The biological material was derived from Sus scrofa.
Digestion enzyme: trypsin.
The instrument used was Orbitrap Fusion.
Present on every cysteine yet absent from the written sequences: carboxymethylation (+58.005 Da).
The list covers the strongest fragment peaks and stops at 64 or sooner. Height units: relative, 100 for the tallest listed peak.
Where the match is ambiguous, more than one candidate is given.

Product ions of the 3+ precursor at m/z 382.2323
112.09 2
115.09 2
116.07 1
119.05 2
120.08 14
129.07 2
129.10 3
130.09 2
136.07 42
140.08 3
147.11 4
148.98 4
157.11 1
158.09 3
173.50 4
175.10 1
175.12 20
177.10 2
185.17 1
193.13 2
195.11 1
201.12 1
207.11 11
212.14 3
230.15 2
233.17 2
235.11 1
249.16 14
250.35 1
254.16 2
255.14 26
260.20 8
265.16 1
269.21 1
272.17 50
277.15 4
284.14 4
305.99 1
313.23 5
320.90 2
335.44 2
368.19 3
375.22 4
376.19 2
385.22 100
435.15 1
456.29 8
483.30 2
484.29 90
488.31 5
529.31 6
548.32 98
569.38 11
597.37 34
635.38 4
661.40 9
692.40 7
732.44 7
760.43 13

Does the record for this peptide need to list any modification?
Modifications to report: none.

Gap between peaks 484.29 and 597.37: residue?
Subtraction gives 113.08, which matches the residue mass of leucine or isoleucine (L/I) (113.08).

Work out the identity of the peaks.
175.12 is y1 | 272.17 is y2 | 193.13 is y3(2+) | 548.32 is y4 | 661.40 is y5 | 385.22 is b3 | 484.29 is b4 | 597.37 is b5 | 760.43 is b6 | 157.11 is y1-H2O | 158.09 is y1-NH3 | 254.16 is y2-H2O | 255.14 is y2-NH3 | 368.19 is b3-NH3 | 456.29 is a4 | 569.38 is a5 | 732.44 is a6 | 249.16 is int(LY-CO) | 277.15 is int(LY) | 112.09 is imm R-NH3 | 136.07 is imm Y

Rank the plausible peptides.
RIDVLYLPR (confidence 0.99)

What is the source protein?
Serpin domain-containing protein (LOC106504545, F1SCC9), residues 226 to 234; the same sequence is also encoded elsewhere (other genes: 1).

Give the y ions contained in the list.
y1, y2, y3, y4 and y5.

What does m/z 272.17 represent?
At m/z 272.17: y2, corresponding to the last 2 residues (PR), charge 1+.

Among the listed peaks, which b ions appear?
b3, b4, b5 and b6.